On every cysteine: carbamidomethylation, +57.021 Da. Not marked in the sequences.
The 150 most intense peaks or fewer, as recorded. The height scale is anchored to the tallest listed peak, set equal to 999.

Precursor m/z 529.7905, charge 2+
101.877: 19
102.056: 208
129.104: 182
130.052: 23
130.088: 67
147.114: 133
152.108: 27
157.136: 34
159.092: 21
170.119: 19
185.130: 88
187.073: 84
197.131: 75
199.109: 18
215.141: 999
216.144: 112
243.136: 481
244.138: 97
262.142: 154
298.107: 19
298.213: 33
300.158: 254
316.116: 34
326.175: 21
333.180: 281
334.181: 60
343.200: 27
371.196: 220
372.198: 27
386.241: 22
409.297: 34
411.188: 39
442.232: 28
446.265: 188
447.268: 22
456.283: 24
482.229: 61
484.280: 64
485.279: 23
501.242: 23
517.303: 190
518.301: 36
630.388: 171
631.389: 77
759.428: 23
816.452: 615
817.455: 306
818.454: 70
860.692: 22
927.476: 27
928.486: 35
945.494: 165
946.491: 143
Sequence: LEGELALADK (confidence 99%)
Formula: C46H79N11O17
Precursor error: +0.9 ppm
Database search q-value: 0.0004
Protein match: AHNAK nucleoprotein 2 (Ahnak2, A0A7N9VR94)
Organism: Mus musculus
Neutral mass: 1057.566 Da
Annotated peaks: 102.056 [imm. E], 129.104 [y1-H2O], 130.088 [y1-NH3], 147.114 [y1], 157.136 [LA-CO internal], 185.130 [LA internal], 187.073 [EG internal], 215.141 [a2], 216.144 [a2 isotope], 243.136 [b2], 244.138 [b2 isotope], 262.142 [y2], 298.107 [EGE-H2O internal], 298.213 [LAL internal], 300.158 [b3], 316.116 [EGE internal], 333.180 [y3], 334.181 [y3 isotope], 371.196 [GELA internal], 372.198 [GELA internal isotope], 411.188 [b4-H2O], 446.265 [y4], 447.268 [y4 isotope], 517.303 [y5], 518.301 [y5 isotope], 630.388 [y6], 631.389 [y6 isotope], 759.428 [y7], 816.452 [y8], 817.455 [y8 isotope], 818.454 [y8 2nd isotope], 945.494 [y9], 946.491 [y9 isotope]

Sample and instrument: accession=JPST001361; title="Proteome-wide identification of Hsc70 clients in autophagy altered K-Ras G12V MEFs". The sample comes from Mus musculus. Conditions of this sample: strain: mouse embryonic fibroblasts, K-Ras G12V; material: cells; extract: Hsc70 co-immunoprecipitation. The digest was prepared with trypsin. Measured on Q Exactive.